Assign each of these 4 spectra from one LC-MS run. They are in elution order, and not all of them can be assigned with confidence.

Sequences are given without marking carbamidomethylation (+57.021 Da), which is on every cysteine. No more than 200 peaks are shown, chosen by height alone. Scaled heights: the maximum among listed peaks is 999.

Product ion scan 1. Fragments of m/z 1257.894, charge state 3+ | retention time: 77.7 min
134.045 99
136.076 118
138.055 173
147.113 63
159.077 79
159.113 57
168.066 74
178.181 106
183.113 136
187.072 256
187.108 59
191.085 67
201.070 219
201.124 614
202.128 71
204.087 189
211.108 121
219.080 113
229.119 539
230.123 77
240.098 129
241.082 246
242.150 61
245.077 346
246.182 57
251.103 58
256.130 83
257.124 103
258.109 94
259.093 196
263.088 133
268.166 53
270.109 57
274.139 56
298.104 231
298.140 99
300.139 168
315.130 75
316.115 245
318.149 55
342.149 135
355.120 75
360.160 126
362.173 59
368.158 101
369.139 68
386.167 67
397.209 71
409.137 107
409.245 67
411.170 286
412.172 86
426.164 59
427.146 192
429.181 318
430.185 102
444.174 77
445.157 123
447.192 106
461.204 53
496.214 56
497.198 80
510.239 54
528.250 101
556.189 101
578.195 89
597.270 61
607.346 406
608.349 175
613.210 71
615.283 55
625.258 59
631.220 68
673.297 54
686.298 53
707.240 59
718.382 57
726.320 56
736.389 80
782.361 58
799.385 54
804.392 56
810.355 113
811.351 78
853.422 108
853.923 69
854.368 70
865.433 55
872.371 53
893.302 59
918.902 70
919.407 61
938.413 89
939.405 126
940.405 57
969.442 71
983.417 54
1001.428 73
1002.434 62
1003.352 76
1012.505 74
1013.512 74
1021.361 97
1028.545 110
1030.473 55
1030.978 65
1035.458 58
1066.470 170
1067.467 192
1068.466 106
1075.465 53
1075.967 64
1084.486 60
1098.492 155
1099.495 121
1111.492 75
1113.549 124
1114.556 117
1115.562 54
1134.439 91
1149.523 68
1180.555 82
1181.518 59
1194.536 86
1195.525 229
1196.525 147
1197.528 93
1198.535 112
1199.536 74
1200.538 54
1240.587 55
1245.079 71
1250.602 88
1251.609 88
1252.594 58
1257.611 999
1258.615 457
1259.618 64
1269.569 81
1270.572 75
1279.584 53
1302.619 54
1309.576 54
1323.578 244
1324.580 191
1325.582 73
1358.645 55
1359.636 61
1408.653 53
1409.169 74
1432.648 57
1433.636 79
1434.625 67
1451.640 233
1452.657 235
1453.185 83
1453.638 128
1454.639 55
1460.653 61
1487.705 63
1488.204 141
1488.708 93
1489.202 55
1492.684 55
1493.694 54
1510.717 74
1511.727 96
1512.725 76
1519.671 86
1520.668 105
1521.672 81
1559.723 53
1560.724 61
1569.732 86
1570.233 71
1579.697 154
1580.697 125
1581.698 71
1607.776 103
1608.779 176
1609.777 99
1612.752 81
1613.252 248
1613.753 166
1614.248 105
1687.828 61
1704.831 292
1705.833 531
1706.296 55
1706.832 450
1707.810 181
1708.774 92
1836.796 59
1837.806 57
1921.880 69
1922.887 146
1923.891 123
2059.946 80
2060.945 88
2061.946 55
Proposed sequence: AACEQLHQ[Deamidated]QQQQQQEETTAATLLLQGEEEGEED at M+1
Confidence in the match: 0.90
PTMs: deamidation on Q8; Explained intensity: 18%; Protein's organism: Mus musculus
Identified fragments:
* 134.05 = y1
* 263.09 = y2
* 578.20 = y5
* 707.24 = y6
* 893.30 = y8
* 1021.36 = y9
* 1134.44 = y10
* 673.30 = b6
* 810.36 = b7
* 939.41 = b8
* 1067.47 = b9
* 1195.53 = b10
* 1323.58 = b11
* 1451.64 = b12
* 726.32 = b12^2+
* 1579.70 = b13
* 1836.80 = b15
* 918.90 = b15^2+
* 983.42 = b16^2+
* 245.08 = y2-H2O
* 1003.35 = y9-H2O
* 461.20 = b8-H2O^2+
* 1433.64 = b12-H2O
* 1075.47 = b18-H2O^2+
* 782.36 = a7
* 811.35 = b7 isotope
* 919.41 = b15^2+ isotope
* 940.41 = b8 isotope
* 1068.47 = b9 isotope
* 1075.97 = b18-H2O^2+ isotope
* 1196.53 = b10 isotope
* 1197.53 = b10 2nd isotope
* 1198.54 = b10 3rd isotope
* 1324.58 = b11 isotope
* 1325.58 = b11 2nd isotope
* 1580.70 = b13 isotope
* 1581.70 = b13 2nd isotope
* 1837.81 = b15 isotope

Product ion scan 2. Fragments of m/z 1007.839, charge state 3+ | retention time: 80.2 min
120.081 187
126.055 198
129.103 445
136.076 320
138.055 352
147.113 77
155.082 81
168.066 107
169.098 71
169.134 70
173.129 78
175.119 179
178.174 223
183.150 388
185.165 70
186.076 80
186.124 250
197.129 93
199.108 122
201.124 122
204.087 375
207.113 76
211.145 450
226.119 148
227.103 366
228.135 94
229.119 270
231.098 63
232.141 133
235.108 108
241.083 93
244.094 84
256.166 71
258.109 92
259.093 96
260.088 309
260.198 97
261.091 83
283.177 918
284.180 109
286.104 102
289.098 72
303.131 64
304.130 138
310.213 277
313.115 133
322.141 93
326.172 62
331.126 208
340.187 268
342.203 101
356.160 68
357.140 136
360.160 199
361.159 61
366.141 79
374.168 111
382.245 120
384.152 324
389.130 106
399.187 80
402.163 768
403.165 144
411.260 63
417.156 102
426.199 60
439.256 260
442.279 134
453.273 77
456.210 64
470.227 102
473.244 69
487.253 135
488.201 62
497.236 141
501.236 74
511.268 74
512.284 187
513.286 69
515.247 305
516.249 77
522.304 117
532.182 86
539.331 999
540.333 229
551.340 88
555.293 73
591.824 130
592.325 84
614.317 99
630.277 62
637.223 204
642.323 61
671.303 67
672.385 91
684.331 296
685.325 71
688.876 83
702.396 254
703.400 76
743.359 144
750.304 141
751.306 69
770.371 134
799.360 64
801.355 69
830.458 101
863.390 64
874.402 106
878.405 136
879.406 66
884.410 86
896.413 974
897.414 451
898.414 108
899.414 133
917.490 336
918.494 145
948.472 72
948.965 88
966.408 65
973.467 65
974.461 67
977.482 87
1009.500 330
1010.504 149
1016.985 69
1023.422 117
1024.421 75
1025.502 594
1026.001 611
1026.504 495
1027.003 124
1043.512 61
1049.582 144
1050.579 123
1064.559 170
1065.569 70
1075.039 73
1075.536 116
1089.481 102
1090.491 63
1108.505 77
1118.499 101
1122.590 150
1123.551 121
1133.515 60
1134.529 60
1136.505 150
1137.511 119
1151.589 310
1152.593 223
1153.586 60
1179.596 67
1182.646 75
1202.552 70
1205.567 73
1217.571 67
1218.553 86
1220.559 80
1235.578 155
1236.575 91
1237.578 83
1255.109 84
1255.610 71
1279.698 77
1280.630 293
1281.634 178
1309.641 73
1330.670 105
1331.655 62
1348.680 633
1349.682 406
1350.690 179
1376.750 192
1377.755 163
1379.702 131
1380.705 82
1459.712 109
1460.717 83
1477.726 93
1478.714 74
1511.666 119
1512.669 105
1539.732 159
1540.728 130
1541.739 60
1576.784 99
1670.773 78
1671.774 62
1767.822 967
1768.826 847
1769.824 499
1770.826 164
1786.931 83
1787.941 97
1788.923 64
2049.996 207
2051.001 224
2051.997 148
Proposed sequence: YASICQQN[Deamidated]GIVPIVEPEILPDGDHDLK
Confidence in the match: 0.75
Competing matches: YASICQ[Deamidated]QNGIVPIVEPEILPDGDHDLK (0.10); YASICQQ[Deamidated]NGIVPIVEPEILPDGDHDLK (0.10)
Identified fragments for the leading candidate:
* 147.11 = y1
* 260.20 = y2
* 512.28 = y4
* 684.33 = y6
* 799.36 = y7
* 896.41 = y8
* 1009.50 = y9
* 1122.59 = y10
* 1348.68 = y12
* 1477.73 = y13
* 1576.78 = y14
* 1786.93 = y16
* 235.11 = b2
* 322.14 = b3
* 966.41 = b8
* 1023.42 = b9
* 1136.51 = b10
* 1235.58 = b11
* 129.10 = y1-H2O
* 878.41 = y8-H2O
* 1330.67 = y12-H2O
* 1331.66 = y12-NH3
* 1459.71 = y13-H2O
* 304.13 = b3-H2O
* 1118.50 = b10-H2O
* 1217.57 = b11-H2O
* 1218.55 = b11-NH3
* 207.11 = a2
* 1108.51 = a10
* 310.21 = internal IVP
* 326.17 = internal VEP
* 340.19 = internal PEI
* 342.20 = internal IVE
* 417.16 = internal CQQ
* 439.26 = internal PIVE
* 453.27 = internal PEIL
* 532.18 = internal CQQN[Deamidated]
* 637.22 = internal PDGDHD
* 136.08 = imm. Y
* 513.29 = y4 isotope
* 879.41 = y8-H2O isotope
* 897.41 = y8 isotope
* 898.41 = y8 2nd isotope
* 1010.50 = y9 isotope
* 1024.42 = b9 isotope
* 1137.51 = b10 isotope
* 1236.58 = b11 isotope
* 1237.58 = b11 2nd isotope
* 1349.68 = y12 isotope
* 1350.69 = y12 2nd isotope
* 1460.72 = y13-H2O isotope
* 1787.94 = y16 isotope

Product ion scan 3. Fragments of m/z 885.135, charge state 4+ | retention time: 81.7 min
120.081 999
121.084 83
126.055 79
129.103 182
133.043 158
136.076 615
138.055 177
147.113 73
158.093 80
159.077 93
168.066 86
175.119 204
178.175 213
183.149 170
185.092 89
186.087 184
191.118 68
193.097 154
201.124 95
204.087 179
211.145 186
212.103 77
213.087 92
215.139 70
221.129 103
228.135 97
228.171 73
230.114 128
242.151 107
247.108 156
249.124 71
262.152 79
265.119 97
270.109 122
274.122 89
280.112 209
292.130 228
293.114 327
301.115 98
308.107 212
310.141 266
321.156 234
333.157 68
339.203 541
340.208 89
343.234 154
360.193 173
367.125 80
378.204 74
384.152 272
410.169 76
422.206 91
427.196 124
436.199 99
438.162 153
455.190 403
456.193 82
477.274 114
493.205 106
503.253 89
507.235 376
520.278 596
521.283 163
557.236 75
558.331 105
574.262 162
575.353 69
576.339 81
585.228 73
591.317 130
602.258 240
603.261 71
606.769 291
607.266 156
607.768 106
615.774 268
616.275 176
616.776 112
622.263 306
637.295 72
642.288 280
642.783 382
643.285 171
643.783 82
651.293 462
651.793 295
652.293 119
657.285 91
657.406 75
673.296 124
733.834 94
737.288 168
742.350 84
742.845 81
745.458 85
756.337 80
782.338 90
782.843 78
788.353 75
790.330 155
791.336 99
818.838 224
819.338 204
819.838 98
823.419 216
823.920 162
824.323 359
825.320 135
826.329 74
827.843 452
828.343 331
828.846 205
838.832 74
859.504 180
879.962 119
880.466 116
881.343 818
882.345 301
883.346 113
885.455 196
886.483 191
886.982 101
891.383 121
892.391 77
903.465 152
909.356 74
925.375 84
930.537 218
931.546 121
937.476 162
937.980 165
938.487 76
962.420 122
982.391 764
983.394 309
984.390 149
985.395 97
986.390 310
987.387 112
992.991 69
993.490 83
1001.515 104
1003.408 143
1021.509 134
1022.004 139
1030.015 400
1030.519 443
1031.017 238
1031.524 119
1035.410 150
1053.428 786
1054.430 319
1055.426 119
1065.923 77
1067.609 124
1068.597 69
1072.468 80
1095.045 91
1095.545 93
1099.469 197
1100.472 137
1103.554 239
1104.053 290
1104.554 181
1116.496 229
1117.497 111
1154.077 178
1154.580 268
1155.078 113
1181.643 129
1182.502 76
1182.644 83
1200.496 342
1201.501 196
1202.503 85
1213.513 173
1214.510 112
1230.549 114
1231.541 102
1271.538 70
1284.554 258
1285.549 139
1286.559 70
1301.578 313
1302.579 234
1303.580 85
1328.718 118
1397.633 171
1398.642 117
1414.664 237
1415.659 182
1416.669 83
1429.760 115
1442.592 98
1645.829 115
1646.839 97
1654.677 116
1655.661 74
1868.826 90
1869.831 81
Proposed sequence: QTFTGHESDINAICFFPKGN[Deamidated]AFATGSDDATCR at M+1
Confidence in the match: 0.65
Identified fragments:
* 175.12 = y1
* 436.20 = y3
* 507.24 = y4
* 622.26 = y5
* 737.29 = y6
* 824.32 = y7
* 881.34 = y8
* 982.39 = y9
* 1053.43 = y10
* 1200.50 = y11
* 1271.54 = y12
* 230.11 = b2
* 1003.41 = b9
* 1116.50 = b10
* 1230.55 = b11
* 615.77 = b11^2+
* 1301.58 = b12
* 651.29 = b12^2+
* 1414.66 = b13
* 1868.83 = b16
* 158.09 = y1-NH3
* 1035.41 = y10-H2O
* 212.10 = b2-H2O
* 213.09 = b2-NH3
* 986.39 = b9-NH3
* 493.21 = b9-H2O^2+
* 1099.47 = b10-NH3
* 1213.51 = b11-NH3
* 606.77 = b11-H2O^2+
* 1284.55 = b12-NH3
* 642.29 = b12-H2O^2+
* 642.78 = b12-NH3^2+
* 1397.63 = b13-NH3
* 159.08 = internal TG
* 186.09 = internal NA
* 221.13 = internal TF-CO
* 228.14 = internal IN
* 249.12 = internal TF
* 274.12 = internal IC
* 280.11 = internal CF-CO
* 308.11 = internal CF
* 120.08 = imm. F
* 133.04 = imm. C(cam)
* 121.08 = imm. F isotope
* 607.27 = b11-H2O^2+ isotope
* 607.77 = b11-H2O^2+ 2nd isotope
* 616.28 = b11^2+ isotope
* 616.78 = b11^2+ 2nd isotope
* 643.29 = b12-NH3^2+ isotope
* 643.78 = b12-NH3^2+ 2nd isotope
* 651.79 = b12^2+ isotope
* 652.29 = b12^2+ 2nd isotope
* 825.32 = y7 isotope
* 826.33 = y7 2nd isotope
* 882.35 = y8 isotope
* 883.35 = y8 2nd isotope
* 983.39 = y9 isotope
* 984.39 = y9 2nd isotope
* 985.40 = y9 3rd isotope
* 987.39 = b9-NH3 isotope
* 1054.43 = y10 isotope
* 1055.43 = y10 2nd isotope
* 1100.47 = b10-NH3 isotope
* 1117.50 = b10 isotope
* 1201.50 = y11 isotope
* 1202.50 = y11 2nd isotope
* 1214.51 = b11-NH3 isotope
* 1285.55 = b12-NH3 isotope
* 1286.56 = b12-NH3 2nd isotope
* 1302.58 = b12 isotope
* 1303.58 = b12 2nd isotope
* 1398.64 = b13-NH3 isotope
* 1415.66 = b13 isotope
* 1416.67 = b13 2nd isotope
* 1869.83 = b16 isotope

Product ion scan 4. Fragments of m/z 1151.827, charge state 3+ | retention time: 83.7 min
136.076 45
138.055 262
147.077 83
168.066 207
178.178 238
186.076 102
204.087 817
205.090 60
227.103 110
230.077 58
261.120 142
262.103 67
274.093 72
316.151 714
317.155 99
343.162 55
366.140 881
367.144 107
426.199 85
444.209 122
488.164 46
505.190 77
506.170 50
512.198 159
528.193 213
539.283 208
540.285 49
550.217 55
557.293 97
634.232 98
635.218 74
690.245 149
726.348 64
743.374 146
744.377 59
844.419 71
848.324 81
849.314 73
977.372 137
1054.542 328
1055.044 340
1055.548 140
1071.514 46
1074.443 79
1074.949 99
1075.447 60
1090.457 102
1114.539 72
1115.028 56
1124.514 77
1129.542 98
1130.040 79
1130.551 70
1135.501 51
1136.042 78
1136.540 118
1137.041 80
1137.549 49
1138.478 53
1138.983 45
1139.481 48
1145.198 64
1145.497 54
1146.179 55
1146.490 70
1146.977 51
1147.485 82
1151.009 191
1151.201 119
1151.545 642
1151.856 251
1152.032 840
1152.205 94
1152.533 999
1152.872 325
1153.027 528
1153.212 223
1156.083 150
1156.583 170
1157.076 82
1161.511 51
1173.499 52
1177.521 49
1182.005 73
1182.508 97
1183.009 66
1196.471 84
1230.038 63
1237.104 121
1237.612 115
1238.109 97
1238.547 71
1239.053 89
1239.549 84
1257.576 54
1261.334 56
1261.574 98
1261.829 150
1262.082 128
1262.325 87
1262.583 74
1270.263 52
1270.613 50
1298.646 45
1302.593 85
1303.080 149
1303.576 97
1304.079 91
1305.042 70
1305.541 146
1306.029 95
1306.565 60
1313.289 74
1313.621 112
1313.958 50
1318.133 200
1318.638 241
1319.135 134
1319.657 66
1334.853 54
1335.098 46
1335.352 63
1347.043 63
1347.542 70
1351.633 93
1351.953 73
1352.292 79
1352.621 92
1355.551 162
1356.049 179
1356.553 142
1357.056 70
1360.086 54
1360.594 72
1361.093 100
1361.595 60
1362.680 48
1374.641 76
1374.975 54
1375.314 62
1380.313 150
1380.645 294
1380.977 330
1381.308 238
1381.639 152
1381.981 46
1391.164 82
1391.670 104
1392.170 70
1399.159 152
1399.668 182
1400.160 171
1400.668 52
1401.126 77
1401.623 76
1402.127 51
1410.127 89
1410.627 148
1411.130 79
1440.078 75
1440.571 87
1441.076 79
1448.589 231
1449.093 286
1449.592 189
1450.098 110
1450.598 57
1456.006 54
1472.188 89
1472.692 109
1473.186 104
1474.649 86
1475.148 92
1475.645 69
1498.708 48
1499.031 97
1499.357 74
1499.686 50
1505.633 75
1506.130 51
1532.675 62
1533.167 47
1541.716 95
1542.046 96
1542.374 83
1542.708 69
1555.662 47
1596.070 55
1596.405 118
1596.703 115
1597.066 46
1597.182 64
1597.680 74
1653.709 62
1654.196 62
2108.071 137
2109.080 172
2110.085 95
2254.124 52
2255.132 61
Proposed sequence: DNLTLWTSDMQGDGEEQNKEALQDVEDENQ[Deamidated] at M+1
Confidence in the match: 0.85
PTMs: deamidation on Q30; Explained intensity: 21%
Identified fragments:
* 262.10 = y2
* 506.17 = y4
* 635.22 = y5
* 849.31 = y7
* 977.37 = y8
* 1090.46 = y9
* 1532.68 = y13
* 1074.44 = y19^2+
* 1138.48 = y20^2+
* 1305.04 = y23^2+
* 1355.55 = y24^2+
* 1448.59 = y25^2+
* 1555.66 = y27^2+
* 230.08 = b2
* 343.16 = b3
* 444.21 = b4
* 557.29 = b5
* 743.37 = b6
* 844.42 = b7
* 1177.52 = b10
* 1146.49 = b20^2+
* 1182.01 = b21^2+
* 1238.55 = b22^2+
* 1302.59 = b23^2+
* 1360.09 = b24^2+
* 488.16 = y4-H2O
* 1347.04 = y24-NH3^2+
* 1440.08 = y25-NH3^2+
* 426.20 = b4-H2O
* 539.28 = b5-H2O
* 726.35 = b6-NH3
* 1173.50 = b21-NH3^2+
* 1230.04 = b22-NH3^2+
* 1401.13 = b25-NH3^2+
* 1145.50 = p-H2O^3+
* 540.29 = b5-H2O isotope
* 744.38 = b6 isotope
* 1074.95 = y19^2+ isotope
* 1075.45 = y19^2+ 2nd isotope
* 1138.98 = y20^2+ isotope
* 1139.48 = y20^2+ 2nd isotope
* 1182.51 = b21^2+ isotope
* 1183.01 = b21^2+ 2nd isotope
* 1239.05 = b22^2+ isotope
* 1239.55 = b22^2+ 2nd isotope
* 1305.54 = y23^2+ isotope
* 1347.54 = y24-NH3^2+ isotope
* 1356.05 = y24^2+ isotope
* 1356.55 = y24^2+ 2nd isotope
* 1357.06 = y24^2+ 3rd isotope
* 1360.59 = b24^2+ isotope
* 1361.09 = b24^2+ 2nd isotope
* 1361.60 = b24^2+ 3rd isotope
* 1401.62 = b25-NH3^2+ isotope
* 1402.13 = b25-NH3^2+ 2nd isotope
* 1440.57 = y25-NH3^2+ isotope
* 1441.08 = y25-NH3^2+ 2nd isotope
* 1449.09 = y25^2+ isotope
* 1449.59 = y25^2+ 2nd isotope
* 1450.10 = y25^2+ 3rd isotope

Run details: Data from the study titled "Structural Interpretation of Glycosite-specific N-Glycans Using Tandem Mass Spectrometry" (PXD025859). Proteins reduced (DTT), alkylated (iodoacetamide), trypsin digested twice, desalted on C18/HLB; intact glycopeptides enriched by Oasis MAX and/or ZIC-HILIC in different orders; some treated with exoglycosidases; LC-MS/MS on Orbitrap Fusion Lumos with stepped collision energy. Experimental condition: organism: Mus musculus; material: brain; treatment: hexosaminidase. Proteolytic enzyme: trypsin. Instrument and fragmentation method: Orbitrap Fusion Lumos, HCD.